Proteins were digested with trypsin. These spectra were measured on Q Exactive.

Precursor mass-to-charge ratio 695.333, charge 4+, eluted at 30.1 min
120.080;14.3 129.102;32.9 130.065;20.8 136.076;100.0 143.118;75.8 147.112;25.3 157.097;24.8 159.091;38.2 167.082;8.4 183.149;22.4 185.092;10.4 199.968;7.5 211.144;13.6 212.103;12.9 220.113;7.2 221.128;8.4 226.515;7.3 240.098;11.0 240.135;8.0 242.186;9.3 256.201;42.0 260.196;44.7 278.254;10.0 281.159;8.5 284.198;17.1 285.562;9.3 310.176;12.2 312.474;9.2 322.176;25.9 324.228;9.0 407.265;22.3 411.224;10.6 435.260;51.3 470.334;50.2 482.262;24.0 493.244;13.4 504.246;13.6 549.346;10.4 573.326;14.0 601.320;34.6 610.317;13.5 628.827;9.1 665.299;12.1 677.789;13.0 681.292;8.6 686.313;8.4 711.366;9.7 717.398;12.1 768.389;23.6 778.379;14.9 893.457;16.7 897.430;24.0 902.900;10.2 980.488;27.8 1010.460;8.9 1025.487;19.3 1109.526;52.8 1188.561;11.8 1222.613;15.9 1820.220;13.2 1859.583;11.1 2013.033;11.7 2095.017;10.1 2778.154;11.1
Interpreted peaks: 136.076 Y immonium | 159.091 W immonium | 601.320 b5 | 129.102 y1-H2O | 147.112 y1 | 482.262 y4 | 897.430 y8 | 768.389 y7 | 1025.487 y9 | 573.326 a5 | 504.246 y9-H2O²⁺ | 610.317 y5 | 310.176 y2 | 1188.561 y10 | 411.224 y3 | 711.366 y6 | 240.135 b2-H2O
Peptide candidates:
  KETEILSGSWTEQTYQEGTQATYK (90%)
Monoisotopic mass: 2777.3032 Da
Intensity explained: 33%
Bond coverage: 11 of 23
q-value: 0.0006
Precursor neutral mass: 2777.303 Da